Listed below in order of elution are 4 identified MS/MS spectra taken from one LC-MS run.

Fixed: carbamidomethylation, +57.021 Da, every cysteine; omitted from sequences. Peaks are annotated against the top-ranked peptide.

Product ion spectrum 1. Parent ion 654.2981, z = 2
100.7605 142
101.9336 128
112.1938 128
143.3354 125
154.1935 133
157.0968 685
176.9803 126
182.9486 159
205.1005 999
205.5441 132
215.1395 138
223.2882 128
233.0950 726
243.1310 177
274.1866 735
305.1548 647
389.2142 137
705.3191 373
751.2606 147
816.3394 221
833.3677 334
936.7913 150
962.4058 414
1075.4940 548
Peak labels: 205.1005 -> a2; 274.1866 -> y2; 233.0950 -> b2; 1075.4940 -> y9; 962.4058 -> y8; 705.3191 -> y6; 833.3677 -> y7; 816.3394 -> y7-NH3; 243.1310 -> int. IE; 215.1395 -> int. IE-CO; 389.2142 -> y3
Peptide: TMIEQNSDDVR
Assignment confidence: 99%
Alternative assignments: -
Monoisotopic mass: 1306.5823 Da; Error: -0.5 ppm; Share of listed intensity explained: 63%; Backbone bonds with an ion: 6 of 10

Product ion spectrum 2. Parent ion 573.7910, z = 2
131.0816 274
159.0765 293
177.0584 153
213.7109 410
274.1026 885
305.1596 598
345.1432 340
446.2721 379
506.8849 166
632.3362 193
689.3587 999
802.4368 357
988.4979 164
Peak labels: 689.3587 -> y7; 274.1026 -> b3; 446.2721 -> y4; 802.4368 -> y8; 345.1432 -> b4; 159.0765 -> b2; 131.0816 -> a2; 632.3362 -> y6; 988.4979 -> y10
Peptide: SADAIGADALSR
Assignment confidence: 99%
Alternative assignments: -
Monoisotopic mass: 1145.5677 Da; Error: -0.2 ppm; Share of listed intensity explained: 75%; Backbone bonds with an ion: 6 of 11

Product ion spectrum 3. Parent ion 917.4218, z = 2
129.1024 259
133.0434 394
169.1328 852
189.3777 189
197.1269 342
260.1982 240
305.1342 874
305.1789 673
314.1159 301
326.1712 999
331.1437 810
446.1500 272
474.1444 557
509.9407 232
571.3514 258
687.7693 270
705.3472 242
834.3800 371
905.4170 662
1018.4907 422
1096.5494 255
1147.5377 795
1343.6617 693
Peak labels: 326.1712 -> int. PVE; 169.1328 -> int. PV-CO; 331.1437 -> b3; 1147.5377 -> y10; 1343.6617 -> y12; 905.4170 -> y8; 1018.4907 -> y9; 133.0434 -> a1; 834.3800 -> y7; 197.1269 -> int. PV; 446.1500 -> int. NSED; 129.1024 -> y1-H2O; 705.3472 -> y6; 260.1982 -> y2
Peptide: CLGCPVEIAENSEDLK
Assignment confidence: 99%
Alternative assignments: -
Monoisotopic mass: 1832.8285 Da; Error: +0.3 ppm; Share of listed intensity explained: 67%; Backbone bonds with an ion: 8 of 15

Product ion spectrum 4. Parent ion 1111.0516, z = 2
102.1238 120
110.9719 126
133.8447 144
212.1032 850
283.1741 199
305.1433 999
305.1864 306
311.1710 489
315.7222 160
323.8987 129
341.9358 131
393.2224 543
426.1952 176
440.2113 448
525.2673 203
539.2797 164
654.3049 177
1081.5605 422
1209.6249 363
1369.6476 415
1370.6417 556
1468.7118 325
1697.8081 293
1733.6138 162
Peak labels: 1370.6417 -> y12 isotope; 393.2224 -> y3; 311.1710 -> int. PNV; 440.2113 -> int. PNVE; 1081.5605 -> y9; 1369.6476 -> y12; 1209.6249 -> y11; 1468.7118 -> y13; 525.2673 -> b5; 654.3049 -> b6; 426.1952 -> b4; 539.2797 -> int. PNVEV
Peptide: VDPNVEVVCGAPSIYLDFAR
Assignment confidence: 90%
Alternative assignments: -
Monoisotopic mass: 2220.0885 Da; Error: +0.1 ppm; Share of listed intensity explained: 54%; Backbone bonds with an ion: 8 of 19

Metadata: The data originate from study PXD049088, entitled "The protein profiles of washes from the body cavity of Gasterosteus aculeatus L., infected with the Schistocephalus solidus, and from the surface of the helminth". The study's record names Gasterosteus aculeatus and Schistocephalus solidus. The study characterises excretory–secretory proteins likely involved in the interaction between the tapeworm Schistocephalus solidus and its intermediate host, the three-spined stickleback. Combined washes of the body cavity of infected fish and of the parasite surface (samples 5–8) were compared with body cavity washes of uninfected fish (samples 1–4) by nLC–MS/MS. Sample conditions: setting: wild-caught, freshwater lake. The proteins underwent trypsin digestion. Instrument = Q Exactive HF-X.